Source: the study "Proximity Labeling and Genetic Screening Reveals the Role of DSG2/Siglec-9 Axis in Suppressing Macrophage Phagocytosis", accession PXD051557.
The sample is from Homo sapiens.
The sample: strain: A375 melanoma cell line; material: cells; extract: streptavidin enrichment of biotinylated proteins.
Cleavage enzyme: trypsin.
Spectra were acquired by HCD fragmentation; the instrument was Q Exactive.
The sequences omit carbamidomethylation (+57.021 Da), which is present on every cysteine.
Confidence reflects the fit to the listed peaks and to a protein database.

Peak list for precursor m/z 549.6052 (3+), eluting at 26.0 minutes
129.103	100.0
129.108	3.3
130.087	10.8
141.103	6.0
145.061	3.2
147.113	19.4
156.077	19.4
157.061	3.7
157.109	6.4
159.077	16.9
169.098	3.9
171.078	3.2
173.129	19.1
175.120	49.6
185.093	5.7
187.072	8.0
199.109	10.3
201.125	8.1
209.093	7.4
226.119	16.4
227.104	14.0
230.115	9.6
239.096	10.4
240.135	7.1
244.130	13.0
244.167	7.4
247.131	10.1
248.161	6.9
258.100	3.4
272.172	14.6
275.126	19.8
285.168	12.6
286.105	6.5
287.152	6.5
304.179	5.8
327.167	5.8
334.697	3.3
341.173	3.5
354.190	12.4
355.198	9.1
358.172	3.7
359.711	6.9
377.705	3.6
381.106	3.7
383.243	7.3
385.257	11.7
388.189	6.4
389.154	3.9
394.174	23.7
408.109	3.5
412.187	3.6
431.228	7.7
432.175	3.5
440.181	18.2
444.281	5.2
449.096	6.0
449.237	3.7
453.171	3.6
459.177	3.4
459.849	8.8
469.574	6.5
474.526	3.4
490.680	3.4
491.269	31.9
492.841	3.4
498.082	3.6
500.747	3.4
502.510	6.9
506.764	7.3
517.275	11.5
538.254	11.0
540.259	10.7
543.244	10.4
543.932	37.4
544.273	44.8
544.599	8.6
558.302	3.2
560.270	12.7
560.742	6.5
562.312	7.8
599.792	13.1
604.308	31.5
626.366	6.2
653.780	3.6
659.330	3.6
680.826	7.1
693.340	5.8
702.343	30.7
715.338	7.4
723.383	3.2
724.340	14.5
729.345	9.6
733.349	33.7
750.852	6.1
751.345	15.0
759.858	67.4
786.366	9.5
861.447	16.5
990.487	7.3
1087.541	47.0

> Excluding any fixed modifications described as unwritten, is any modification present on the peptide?
Yes. Modification entry: deamidation on N2.

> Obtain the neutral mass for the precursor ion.
Applying (m/z − 1.00728) × 3 yields 1645.794 Da.

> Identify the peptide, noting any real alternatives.
KN(+0.98)STQPEKESNLDR
Estimated confidence: very strong
Next best: none

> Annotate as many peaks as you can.
157.109: y1-H2O
175.120: y1
226.119: b2-H2O
227.104: b2-NH3
230.115: internal-TQ
244.130: b2
327.167: internal-TQP
355.198: internal-PEK
358.172: y6-H2O(2+)
431.228: y7(2+)
432.175: internal-N(+0.98)STQ
517.275: y4
543.244: b5-NH3
543.932: precursor-NH3(3+)
544.273: y9(2+)
560.270: b5
599.792: y10-NH3(2+)
604.308: y5
693.340: y12-H2O(2+)
702.343: y12(2+)
715.338: y6-H2O
733.349: y6
750.852: y13-H2O(2+)
751.345: y13-NH3(2+)
759.858: y13(2+)
786.366: b7
861.447: y7
990.487: y8
1087.541: y9

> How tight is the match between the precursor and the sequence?
Taking 549.6042 as the calculated m/z, the error equals +1.8 ppm.